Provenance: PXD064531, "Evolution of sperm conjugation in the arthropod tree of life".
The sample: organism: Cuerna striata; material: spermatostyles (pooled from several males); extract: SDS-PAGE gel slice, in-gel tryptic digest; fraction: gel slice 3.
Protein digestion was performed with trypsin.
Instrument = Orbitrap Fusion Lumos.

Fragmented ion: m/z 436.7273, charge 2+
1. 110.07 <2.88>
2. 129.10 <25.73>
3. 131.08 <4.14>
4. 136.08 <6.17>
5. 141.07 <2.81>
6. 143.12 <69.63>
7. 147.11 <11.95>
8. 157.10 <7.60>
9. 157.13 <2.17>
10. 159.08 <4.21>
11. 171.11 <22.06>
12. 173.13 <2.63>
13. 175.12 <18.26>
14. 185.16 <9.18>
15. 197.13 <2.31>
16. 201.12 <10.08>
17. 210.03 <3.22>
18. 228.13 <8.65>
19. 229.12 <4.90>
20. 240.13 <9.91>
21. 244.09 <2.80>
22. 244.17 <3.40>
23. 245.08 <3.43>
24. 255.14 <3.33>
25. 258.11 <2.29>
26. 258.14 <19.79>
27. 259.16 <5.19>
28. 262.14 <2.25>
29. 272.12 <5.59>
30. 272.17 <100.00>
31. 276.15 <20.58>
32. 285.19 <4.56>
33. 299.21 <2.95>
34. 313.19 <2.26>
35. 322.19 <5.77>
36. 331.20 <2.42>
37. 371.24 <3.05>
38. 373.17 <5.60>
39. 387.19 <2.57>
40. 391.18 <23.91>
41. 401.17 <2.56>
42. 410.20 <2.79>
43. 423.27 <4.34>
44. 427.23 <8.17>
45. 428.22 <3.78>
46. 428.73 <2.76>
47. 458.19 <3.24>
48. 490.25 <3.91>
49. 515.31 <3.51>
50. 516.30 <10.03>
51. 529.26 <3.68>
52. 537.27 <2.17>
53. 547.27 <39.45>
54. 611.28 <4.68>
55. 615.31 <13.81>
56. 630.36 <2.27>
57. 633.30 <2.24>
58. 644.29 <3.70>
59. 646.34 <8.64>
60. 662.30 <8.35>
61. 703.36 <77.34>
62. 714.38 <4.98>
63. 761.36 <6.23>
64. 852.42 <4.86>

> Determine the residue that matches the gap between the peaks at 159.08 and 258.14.
The observed gap, 99.06, agrees with the residue mass of valine (V), 99.07.

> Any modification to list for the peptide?
The answer is no.

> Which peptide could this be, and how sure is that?
GTVEVDPR
Estimated confidence: very high

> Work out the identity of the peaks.
131.08 [a2], 141.07 [b2-H2O], 159.08 [b2], 175.12 [y1], 240.13 [b3-H2O], 255.14 [y2-NH3], 258.14 [b3], 272.17 [y2], 428.22 [p-NH3++], 615.31 [y5], 714.38 [y6]
Probable second peptide in the scan: AVGVGVDEK, 2+, precursor 437.24. Ions: 147.11 [y1], 171.11 [b2], 228.13 [b3], 276.15 [y2], 391.18 [y3], 490.25 [y4], 547.27 [y5], 646.34 [y6], 703.36 [y7]